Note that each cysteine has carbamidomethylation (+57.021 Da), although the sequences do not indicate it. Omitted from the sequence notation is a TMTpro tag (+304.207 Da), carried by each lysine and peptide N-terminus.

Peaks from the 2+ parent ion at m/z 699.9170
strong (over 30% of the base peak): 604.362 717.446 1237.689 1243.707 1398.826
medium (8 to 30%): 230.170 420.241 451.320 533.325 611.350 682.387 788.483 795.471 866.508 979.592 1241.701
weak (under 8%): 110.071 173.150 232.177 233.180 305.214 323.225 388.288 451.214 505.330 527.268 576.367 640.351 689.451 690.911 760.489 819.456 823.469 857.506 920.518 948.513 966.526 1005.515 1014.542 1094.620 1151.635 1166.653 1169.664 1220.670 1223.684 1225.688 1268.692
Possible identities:
1) DLALACK - 0.99
Modified residues: only the fixed ones; Mass error: -0.2 ppm; Bond coverage: 6 of 6; Observed mass: 1397.819 Da
Fragment assignments: 451.320 -> y1 +K | 611.350 -> y2 +C | 682.387 -> y3 +A | 795.471 -> y4 +L | 866.508 -> y5 +A | 979.592 -> y6 +L | 420.241 -> b1 +D | 533.325 -> b2 +L | 604.362 -> b3 +A | 717.446 -> b4 +L | 788.483 -> b5 +A | 948.513 -> b6 +C | 505.330 -> a2 | 576.367 -> a3 | 689.451 -> a4 | 760.489 -> a5 | 920.518 -> a6 | 690.911 -> p-H2O++ | 1398.826 -> p | 305.214 -> intact tag

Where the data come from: Source species: Rattus norvegicus. Sample conditions: material: hippocampus; time: young adult (8 weeks old at start); tmt mix: ethanol gavage and water gavage rats; fraction: 7. The sample was digested using trypsin. Source instrument: Q Exactive HF.